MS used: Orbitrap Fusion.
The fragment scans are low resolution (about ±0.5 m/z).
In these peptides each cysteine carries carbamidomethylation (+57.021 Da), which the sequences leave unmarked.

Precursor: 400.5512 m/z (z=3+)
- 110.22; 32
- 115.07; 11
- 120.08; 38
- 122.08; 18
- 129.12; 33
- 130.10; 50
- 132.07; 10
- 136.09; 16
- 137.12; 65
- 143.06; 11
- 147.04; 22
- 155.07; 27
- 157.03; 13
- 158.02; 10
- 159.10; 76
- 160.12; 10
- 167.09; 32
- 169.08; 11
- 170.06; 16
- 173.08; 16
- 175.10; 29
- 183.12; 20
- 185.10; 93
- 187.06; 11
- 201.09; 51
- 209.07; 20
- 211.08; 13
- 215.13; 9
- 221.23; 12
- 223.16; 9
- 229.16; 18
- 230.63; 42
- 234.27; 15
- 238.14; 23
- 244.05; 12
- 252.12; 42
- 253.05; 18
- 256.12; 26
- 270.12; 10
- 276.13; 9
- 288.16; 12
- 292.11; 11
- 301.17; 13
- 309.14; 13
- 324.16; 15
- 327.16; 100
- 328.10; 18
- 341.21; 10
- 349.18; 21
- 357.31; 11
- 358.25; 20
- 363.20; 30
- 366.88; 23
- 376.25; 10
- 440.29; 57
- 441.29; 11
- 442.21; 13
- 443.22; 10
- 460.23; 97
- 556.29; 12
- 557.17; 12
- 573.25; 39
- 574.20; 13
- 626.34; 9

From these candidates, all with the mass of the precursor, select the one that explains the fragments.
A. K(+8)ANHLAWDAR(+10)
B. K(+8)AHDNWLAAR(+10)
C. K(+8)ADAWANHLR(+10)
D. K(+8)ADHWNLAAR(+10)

K(+8)AHDNWLAAR(+10), choice B. Compare the matched b and y ions: 3 for A, 9 for B, 1 for C and 7 for D.

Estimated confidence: 99%
Annotated peaks: 110.22 = Imm-H | 159.10 = Imm-W | 167.09 = y1-H2O | 173.08 = b3²⁺ | 185.10 = y1 | 230.63 = b4²⁺ | 238.14 = y2-H2O | 256.12 = y2 | 309.14 = y3-H2O | 327.16 = y3 | 440.29 = y4 | 441.29 = y4 iso1 | 442.21 = b4-H2O | 460.23 = b4 | 556.29 = b5-H2O | 626.34 = y5